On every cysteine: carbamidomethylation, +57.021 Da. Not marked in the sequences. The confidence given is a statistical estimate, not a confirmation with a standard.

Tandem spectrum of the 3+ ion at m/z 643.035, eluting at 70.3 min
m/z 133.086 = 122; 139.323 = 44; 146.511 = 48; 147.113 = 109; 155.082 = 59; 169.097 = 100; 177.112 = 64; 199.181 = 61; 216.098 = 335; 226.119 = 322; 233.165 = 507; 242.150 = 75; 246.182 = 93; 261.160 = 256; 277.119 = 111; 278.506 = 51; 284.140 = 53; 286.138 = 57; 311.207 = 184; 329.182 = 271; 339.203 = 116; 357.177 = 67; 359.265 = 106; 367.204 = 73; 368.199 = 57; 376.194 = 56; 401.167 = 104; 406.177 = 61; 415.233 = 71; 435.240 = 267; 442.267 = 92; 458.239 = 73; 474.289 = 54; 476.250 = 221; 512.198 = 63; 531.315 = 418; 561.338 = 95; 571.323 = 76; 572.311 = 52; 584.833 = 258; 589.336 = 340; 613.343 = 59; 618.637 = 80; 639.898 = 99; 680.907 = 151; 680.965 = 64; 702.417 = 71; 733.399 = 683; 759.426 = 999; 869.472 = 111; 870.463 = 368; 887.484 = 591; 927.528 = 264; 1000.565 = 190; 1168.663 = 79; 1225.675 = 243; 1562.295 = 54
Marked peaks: y1 (147.113), y2 (246.182), y3 (359.265), y4 (474.289), y5 (531.315), y8 (887.484), y9 (1000.565), y11++ (584.833), y12 (1225.675), y12++ (613.343), b2 (261.160), b4 (476.250), b5 (589.336), b6 (702.417), b9 (927.528), b11 (1168.663), y8-H2O (869.472), y8-NH3 (870.463), y8-H2O++ (435.240), b4-H2O (458.239), b5-H2O (571.323), b5-NH3 (572.311), a2 (233.165), a5 (561.338), int. GP (155.082), int. PA (169.097), int. SQ (216.098), int. GPA (226.119), int. QI (242.150), int. DLG (286.138), int. ISQ (329.182), int. IGPA (339.203), int. IQD (357.177), int. DLGD (401.167), int. ISQI (442.267)
Proposed peptide: FISQIIGPAIQDLGDIVK (0.99)
Modified residues: none
Chemical formula: C89H147N21O26
Calculated monoisotopic mass: 1926.0826 Da
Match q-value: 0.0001
Protein match: Sll1272 protein (sll1272, P73542)
Position in protein: 31-48
Species: Synechocystis sp.
Measured neutral mass: 1926.083 Da

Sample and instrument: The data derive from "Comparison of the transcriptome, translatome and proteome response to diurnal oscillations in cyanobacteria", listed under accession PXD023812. The sample was sourced from Synechocystis sp. PCC 6803 substr. GT-I. Conditions of this sample: strain: PCC 6803 substrain GT-I; material: cells; medium: BG-11; setting: turbidostat photobioreactor, artificial day-night light regime, 7% CO2. Digestion protease: trypsin. Setup: Q Exactive HF, HCD.